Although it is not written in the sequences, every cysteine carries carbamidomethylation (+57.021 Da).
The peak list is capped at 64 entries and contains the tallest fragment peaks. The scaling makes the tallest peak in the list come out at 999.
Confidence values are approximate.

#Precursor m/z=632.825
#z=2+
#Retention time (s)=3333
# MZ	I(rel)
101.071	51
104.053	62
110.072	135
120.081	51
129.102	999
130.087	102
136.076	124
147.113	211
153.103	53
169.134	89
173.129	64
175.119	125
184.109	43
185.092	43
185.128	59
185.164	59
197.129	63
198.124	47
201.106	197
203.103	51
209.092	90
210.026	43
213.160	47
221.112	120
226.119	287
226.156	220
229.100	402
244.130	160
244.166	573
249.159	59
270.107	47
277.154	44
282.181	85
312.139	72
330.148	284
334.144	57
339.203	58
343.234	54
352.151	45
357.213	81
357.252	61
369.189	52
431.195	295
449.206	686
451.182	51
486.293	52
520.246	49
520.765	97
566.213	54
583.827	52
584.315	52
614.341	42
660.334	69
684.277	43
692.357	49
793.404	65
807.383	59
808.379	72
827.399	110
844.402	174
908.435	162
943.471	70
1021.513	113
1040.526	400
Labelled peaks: 147.113 = y1, 244.166 = y2, 343.234 = y3, 692.357 = y6, 793.404 = y7, 908.435 = y8, 1021.513 = y9, 244.130 = b2, 357.213 = b3, 807.383 = b7, 129.102 = y1-H2O, 130.087 = y1-NH3, 226.156 = y2-H2O, 226.119 = b2-H2O, 339.203 = b3-H2O, 449.206 = internal AYDV, 451.182 = internal DTAY, 136.076 = immonium Y
Putative IDs:
- DKIDTAYDVPK (99%)
PTMs: none
Explained intensity: 48%
Bond coverage: 8 of 10
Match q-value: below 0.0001
Order taken from the database: D1-K2, A6-Y7

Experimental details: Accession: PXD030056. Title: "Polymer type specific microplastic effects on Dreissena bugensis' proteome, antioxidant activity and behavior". The biological material was derived from Dreissena rostriformis bugensis. The sample: material: digestive gland. The proteins underwent trypsin digestion. Recorded on Q Exactive HF-X.